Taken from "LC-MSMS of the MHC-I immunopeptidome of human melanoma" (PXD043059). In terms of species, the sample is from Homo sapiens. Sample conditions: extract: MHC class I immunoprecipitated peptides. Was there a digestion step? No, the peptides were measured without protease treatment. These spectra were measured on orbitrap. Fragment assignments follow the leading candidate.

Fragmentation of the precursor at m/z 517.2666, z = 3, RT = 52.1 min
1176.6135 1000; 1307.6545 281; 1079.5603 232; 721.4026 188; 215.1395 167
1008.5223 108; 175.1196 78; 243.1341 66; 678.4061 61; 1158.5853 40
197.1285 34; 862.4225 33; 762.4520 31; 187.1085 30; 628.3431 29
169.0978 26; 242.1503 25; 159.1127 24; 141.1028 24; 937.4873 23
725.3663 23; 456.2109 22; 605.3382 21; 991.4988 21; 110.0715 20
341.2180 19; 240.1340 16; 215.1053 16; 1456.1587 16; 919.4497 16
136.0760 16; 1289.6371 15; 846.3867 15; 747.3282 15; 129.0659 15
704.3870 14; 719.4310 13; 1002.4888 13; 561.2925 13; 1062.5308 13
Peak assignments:
175.1196,y1
937.4873,y7
1008.5223,y8
1079.5603,y9
1176.6135,y10
1307.6545,y11
243.1341,b2
704.3870,y5-17
991.4988,y8-17
1062.5308,y9-17
1289.6371,y11-18
215.1395,a2
141.1028,internal PA-28
169.0978,internal PA
240.1340,internal PAA
456.2109,internal PAATD
136.0760,imm(Y)
Peptide call: EIMPAATDNRYIR (confidence 99%)
Elemental formula: C66H108N20O21S | Backbone bonds with an ion: 6 of 12 | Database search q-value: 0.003 | Taxon: Homo sapiens | Neutral mass: 1548.778 Da | Residues the ladder does not order: E1-I2, T7-I12